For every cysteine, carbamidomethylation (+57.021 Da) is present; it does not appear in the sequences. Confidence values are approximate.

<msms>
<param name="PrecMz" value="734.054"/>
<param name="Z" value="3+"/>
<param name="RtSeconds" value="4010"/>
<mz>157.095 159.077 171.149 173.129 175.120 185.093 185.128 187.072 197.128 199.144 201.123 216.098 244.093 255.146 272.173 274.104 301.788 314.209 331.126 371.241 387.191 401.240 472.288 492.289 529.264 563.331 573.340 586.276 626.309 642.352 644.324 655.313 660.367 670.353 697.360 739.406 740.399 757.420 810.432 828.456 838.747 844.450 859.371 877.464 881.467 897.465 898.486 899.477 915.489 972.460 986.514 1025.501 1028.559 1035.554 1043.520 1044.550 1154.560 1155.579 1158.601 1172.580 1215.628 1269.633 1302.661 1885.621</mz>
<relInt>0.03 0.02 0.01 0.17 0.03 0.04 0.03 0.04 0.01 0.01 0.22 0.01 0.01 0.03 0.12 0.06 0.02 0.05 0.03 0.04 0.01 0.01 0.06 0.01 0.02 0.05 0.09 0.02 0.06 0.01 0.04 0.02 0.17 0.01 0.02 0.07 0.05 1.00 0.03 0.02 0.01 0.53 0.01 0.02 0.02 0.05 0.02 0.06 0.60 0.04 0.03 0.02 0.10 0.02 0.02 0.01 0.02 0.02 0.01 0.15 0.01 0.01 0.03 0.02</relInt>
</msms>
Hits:
1. SLLSDQLAASGEIASPSTTVPR	confident
Share of listed intensity explained: 90% | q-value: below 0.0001 | From protein: Peroxin/Ferlin domain-containing protein (SMACR_12096, A0A8S9A2A7) | Neutral mass: 2199.140 Da | Residues whose order the peaks leave open: S1-L2, D5-Q6, S15-P16
Peaks accounted for: 157.10 = int(SP-CO); 159.08 = int(AS); 173.13 = a2+; 175.12 = y1+; 185.09 = int(SP); 185.13 = int(LA); 187.07 = int(GE); 197.13 = int(VP); 201.12 = b2+; 216.10 = int(ASG); 244.09 = int(DQ); 255.15 = y2-NH3+; 272.17 = y2+; 274.10 = int(SGE); 314.21 = b3+; 331.13 = int(SDQ); 371.24 = y3+; 401.24 = b4+; 472.29 = y4+; 573.34 = y5+; 626.31 = b6-H2O+; 642.35 = y6-H2O+; 644.32 = b6+; 660.37 = y6+; 739.41 = b7-H2O+; 740.40 = y7-NH3+; 757.42 = b7+; 810.43 = b8-H2O+; 828.46 = b8+; 844.45 = y8+; 881.47 = b9-H2O+; 897.47 = y9-H2O+; 899.48 = b9+; 915.49 = y9+; 986.51 = b10+; 1028.56 = y10+; 1043.52 = b11+; 1154.56 = b12-H2O+; 1172.58 = b12+

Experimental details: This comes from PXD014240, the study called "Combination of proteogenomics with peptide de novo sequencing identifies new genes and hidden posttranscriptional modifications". The origin of the sample is Sordaria macrospora. Sample conditions: strain: R19027 (wild type); genotype: wild type; genome: PRJNA391581; material: mycelium; time: 7 days; medium: BMM liquid medium; method: trypsin digestion, pH 8. Proteolysis: trypsin.